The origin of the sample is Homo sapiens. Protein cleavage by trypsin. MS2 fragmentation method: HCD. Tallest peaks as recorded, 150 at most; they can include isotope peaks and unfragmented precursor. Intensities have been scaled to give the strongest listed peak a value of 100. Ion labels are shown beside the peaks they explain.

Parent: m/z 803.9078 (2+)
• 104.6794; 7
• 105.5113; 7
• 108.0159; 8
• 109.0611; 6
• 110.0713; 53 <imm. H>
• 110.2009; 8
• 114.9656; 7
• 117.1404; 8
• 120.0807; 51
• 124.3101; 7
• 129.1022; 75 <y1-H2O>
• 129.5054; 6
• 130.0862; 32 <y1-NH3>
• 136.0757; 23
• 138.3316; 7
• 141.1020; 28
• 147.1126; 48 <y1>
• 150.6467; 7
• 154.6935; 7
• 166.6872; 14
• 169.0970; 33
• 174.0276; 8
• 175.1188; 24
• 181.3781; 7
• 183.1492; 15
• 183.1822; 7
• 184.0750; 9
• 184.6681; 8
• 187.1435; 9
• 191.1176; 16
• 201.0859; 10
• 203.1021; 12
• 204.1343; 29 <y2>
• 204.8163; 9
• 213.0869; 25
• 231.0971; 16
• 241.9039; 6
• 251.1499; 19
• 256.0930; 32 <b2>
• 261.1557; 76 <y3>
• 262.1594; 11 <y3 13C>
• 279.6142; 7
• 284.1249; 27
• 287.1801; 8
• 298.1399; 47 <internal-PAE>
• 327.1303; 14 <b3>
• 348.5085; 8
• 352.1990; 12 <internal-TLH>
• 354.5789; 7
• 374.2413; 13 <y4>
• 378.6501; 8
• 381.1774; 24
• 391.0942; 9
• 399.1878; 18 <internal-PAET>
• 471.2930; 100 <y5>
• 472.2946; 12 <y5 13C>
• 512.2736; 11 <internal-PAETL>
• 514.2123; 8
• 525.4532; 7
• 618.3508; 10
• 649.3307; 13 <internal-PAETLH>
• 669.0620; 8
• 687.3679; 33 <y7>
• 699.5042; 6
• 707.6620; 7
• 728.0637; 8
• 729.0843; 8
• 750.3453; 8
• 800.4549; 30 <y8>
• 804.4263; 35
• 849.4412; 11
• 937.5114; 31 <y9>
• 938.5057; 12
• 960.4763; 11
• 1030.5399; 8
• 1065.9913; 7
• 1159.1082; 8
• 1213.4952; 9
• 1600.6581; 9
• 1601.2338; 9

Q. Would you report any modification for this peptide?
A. Modified: yes (carbamylation on the N-terminus).

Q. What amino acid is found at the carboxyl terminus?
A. Lysine (K).

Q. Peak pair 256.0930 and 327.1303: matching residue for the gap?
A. The gap comes to 71.0373. The residue that fits is alanine (A), residue mass 71.0371.

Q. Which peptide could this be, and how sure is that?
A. [Carbamyl]-DPAETLHLSEPLGGK (0.99)

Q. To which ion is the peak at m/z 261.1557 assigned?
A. m/z 261.1557 is due to y3, that is, the last 3 residues (GGK), charge 1+.

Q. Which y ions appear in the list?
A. y1, y2, y3, y4, y5, y7, y8 and y9.